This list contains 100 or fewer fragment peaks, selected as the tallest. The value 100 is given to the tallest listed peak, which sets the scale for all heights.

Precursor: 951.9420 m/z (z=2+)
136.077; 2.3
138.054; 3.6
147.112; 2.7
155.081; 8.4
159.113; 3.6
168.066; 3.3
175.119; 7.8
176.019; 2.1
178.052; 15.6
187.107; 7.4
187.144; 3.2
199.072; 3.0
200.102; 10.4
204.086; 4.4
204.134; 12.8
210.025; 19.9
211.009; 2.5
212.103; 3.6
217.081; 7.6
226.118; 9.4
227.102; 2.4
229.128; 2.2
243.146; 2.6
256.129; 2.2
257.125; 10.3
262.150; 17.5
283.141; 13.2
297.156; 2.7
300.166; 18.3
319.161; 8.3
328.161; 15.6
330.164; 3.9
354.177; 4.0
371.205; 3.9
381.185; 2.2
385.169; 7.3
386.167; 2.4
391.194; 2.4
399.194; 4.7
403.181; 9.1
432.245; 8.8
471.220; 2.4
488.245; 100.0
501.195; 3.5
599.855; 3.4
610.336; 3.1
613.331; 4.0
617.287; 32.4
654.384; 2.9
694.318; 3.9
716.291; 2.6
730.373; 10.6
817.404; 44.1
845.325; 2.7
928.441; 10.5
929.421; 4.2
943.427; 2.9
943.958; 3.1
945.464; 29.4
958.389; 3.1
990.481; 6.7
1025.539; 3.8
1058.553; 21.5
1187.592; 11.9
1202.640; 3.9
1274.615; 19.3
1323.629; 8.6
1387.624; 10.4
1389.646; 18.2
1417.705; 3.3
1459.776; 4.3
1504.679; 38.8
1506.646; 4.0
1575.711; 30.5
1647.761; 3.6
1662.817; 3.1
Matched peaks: y1 +R 175.119; y2 +S 262.150; y3 +E 391.194; y4 +P 488.245; y5 +E 617.287; y6 +L 730.373; y7 +S 817.404; y8 +Q 945.464; y9 +L 1058.553; y10 +E 1187.592; y11 +S 1274.615; y12 +D 1389.646; y13 +D 1504.679; y14 +A 1575.711; b3 +GAA 200.102; b4 +G 257.125; b5 +A 328.161; b6 +A 399.194; b9 +DDS 716.291; b10 +E 845.325; y4-NH3 471.220; y8-NH3 928.441; b6-H2O 381.185; a4 229.128; a5 300.166; a6 371.205; prec-NH3++ 943.427; int(SE-H2O) 199.072; int(SE) 217.081; int(EP) 227.102; int(SEL) 330.164
Candidate: GAAGAADDSELQSLEPESR
Reliability: high
Modified residues: none; Chemical formula: C76H123N23O34; Calculated mass: 1901.8603 Da; Precursor error: +4.8 ppm; Matched intensity: 66%; Bond coverage: 16 of 18; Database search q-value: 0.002; Termini: one end was not made by the enzyme; Residues the ladder does not order: G1-A3

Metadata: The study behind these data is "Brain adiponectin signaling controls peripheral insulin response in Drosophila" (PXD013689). The sample originates from Drosophila melanogaster. The sample: material: whole larvae lysate; extract: anti-Myc immunoprecipitation. Protease for the digest: trypsin. The mass spectrometer was Q Exactive.